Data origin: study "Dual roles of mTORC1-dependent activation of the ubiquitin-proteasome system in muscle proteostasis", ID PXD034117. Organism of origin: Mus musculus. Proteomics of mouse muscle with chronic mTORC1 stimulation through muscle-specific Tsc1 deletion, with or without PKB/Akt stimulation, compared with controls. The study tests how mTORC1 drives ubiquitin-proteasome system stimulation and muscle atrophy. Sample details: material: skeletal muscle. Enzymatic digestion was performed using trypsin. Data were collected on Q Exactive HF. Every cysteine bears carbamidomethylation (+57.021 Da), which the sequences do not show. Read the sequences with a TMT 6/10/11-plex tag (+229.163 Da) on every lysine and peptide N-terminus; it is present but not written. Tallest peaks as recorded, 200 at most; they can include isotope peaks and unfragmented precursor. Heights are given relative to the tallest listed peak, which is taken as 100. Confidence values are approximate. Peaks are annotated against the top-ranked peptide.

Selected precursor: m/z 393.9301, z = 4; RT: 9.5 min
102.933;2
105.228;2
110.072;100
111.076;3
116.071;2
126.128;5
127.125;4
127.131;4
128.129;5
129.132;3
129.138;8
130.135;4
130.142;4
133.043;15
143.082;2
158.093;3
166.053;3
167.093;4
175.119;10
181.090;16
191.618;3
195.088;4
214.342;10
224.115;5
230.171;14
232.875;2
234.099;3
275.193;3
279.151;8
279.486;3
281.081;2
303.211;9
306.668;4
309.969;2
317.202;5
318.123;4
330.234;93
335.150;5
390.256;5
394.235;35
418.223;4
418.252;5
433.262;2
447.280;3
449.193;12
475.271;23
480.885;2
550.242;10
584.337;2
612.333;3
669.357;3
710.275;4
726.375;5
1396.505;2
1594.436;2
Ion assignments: y1 +R 175.119, y2 +C 335.150, y3 +N 449.193, y4 +T 550.242, y5 +C 710.275, b1 +S 317.202, b2 +T 418.252, b3 +G 475.271, b4 +H 612.333, b4++ 306.668, b5 +G 669.357, b6 +G 726.375, y1-NH3 158.093, y2-NH3 318.123, a2 390.256, a3 447.280, a4 584.337, internal GH-CO 167.093, internal GH 195.088, immonium H 110.072, immonium C(cam) 133.043, whole tag 230.171, reporter 126.128, reporter 127.125, reporter 127.131, reporter 128.129, reporter 129.132, reporter 129.138, reporter 130.135, reporter 130.142, immonium H isotope 111.076
Possible peptides:
  STGHGGHCTNCR	secure, 99%
Modified residues: only the fixed ones; Formula: C57[13C]4H98N23[15N]O21S2; Bond coverage: 11 of 11; Protein's organism: Mus musculus; Neutral mass: 1571.691 Da